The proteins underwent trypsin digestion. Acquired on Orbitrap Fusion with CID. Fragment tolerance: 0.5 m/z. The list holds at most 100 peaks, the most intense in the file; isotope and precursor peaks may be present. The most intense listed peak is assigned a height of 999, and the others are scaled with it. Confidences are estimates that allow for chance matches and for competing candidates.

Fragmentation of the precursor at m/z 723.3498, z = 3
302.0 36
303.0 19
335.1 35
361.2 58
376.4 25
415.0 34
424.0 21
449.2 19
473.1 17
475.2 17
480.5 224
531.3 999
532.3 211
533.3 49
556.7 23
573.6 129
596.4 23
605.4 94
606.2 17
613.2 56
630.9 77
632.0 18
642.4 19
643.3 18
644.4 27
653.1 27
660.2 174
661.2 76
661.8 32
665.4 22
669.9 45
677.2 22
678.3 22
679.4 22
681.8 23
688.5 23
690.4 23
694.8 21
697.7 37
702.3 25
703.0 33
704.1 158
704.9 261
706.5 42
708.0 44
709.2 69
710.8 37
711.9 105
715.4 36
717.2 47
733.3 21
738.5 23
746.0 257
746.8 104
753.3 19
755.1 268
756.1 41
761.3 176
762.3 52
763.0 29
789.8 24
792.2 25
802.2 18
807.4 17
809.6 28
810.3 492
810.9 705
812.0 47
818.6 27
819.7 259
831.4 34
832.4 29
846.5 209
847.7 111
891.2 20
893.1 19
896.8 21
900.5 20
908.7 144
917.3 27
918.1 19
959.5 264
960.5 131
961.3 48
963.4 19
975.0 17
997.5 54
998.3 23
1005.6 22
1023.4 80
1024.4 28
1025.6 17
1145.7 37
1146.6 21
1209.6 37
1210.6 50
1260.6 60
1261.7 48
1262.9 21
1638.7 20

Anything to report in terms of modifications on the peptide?
Yes. Reportable: a TMT 6/10/11-plex tag on the N-terminus and carbamidomethylation on C14.

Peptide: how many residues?
Length: 15 residues.

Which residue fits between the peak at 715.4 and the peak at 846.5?
The observed gap, 131.1, agrees with the residue mass of methionine (M), 131.0.

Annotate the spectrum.
y2 +C[Carbamidomethyl]R: 335.1
y4 +PV: 531.3
y5 +E: 660.2
y6 +T: 761.3
y8 +DF: 1023.4
y9 +W: 1209.6
y9^2: 605.4
y10^2 +I: 661.8
y12^2 +AM: 763.0
b1 +[TMT6plex]-M: 361.2
b3 +PW: 644.4
b4 +A: 715.4
b5 +M: 846.5
b6 +I: 959.5
b6^2: 480.5
b7 +W: 1145.7
b7^2: 573.6
b8 +D: 1260.6
b8^2: 630.9
b9^2 +F: 704.1
b10^2 +T: 755.1
b11^2 +E: 819.7
b14^2 +PVC[Carbamidomethyl]: 997.5
b10-H2O^2: 746.0
b11-H2O^2: 810.3
b13-H2O^2 or y7: 908.7
y4 isotope: 532.3
y5 isotope: 661.2
y6 isotope: 762.3
b5 isotope: 847.7
b6 isotope: 960.5
y8 isotope: 1024.4
b7 isotope: 1146.6
b8 isotope: 1261.7

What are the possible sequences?
[TMT6plex]-MPWAMIWDFTEPVC[Carbamidomethyl]R, confident, 99%